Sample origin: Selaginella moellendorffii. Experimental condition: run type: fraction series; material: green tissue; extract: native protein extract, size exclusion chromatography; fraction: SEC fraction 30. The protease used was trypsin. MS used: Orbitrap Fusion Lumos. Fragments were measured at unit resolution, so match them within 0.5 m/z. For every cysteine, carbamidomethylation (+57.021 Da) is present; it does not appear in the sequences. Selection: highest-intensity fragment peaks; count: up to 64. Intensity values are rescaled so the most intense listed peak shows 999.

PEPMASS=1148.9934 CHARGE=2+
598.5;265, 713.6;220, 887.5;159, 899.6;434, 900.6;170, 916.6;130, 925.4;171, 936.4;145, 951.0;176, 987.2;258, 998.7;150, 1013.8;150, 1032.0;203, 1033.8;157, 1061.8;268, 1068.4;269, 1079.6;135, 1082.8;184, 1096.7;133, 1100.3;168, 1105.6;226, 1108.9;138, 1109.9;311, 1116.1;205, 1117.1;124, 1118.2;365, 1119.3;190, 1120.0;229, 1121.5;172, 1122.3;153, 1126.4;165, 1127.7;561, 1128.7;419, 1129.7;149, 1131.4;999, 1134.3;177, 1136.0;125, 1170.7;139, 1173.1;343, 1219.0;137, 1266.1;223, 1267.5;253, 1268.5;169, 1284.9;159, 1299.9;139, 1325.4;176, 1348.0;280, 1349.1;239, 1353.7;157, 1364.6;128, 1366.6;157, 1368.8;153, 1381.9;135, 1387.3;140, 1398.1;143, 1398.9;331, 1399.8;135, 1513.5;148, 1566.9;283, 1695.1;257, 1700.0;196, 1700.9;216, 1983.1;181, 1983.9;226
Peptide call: DGSTEIEW[Dioxidation]GYEVDADPADPAK
Confidence in the match: speculative
Measured neutral mass: 2295.972 Da
Labelled peaks:
598.5;265 "y6", 713.6;220 "y7", 887.5;159 "?", 899.6;434 "y9", 900.6;170 "y9 13C", 916.6;130 "?", 925.4;171 "?", 936.4;145 "?", 951.0;176 "?", 987.2;258 "?", 998.7;150 "y10", 1013.8;150 "?", 1032.0;203 "?", 1033.8;157 "?", 1061.8;268 "?", 1068.4;269 "?", 1079.6;135 "?", 1082.8;184 "?", 1096.7;133 "?", 1100.3;168 "?", 1105.6;226 "?", 1108.9;138 "?", 1109.9;311 "?", 1116.1;205 "?", 1117.1;124 "?", 1118.2;365 "?", 1119.3;190 "?", 1120.0;229 "?", 1121.5;172 "?", 1122.3;153 "?", 1126.4;165 "?", 1127.7;561 "y11", 1128.7;419 "y11 13C", 1129.7;149 "?", 1131.4;999 "?", 1134.3;177 "?", 1136.0;125 "?", 1170.7;139 "b10", 1173.1;343 "?", 1219.0;137 "?", 1266.1;223 "?", 1267.5;253 "?", 1268.5;169 "?", 1284.9;159 "?", 1299.9;139 "?", 1325.4;176 "?", 1348.0;280 "y13", 1349.1;239 "y13 13C", 1353.7;157 "?", 1364.6;128 "?", 1366.6;157 "?", 1368.8;153 "?", 1381.9;135 "?", 1387.3;140 "?", 1398.1;143 "?", 1398.9;331 "b12", 1399.8;135 "b12 13C", 1513.5;148 "?", 1566.9;283 "b14-H2O", 1695.1;257 "y15", 1700.0;196 "b15", 1700.9;216 "b15 13C", 1983.1;181 "b18", 1983.9;226 "b18 13C"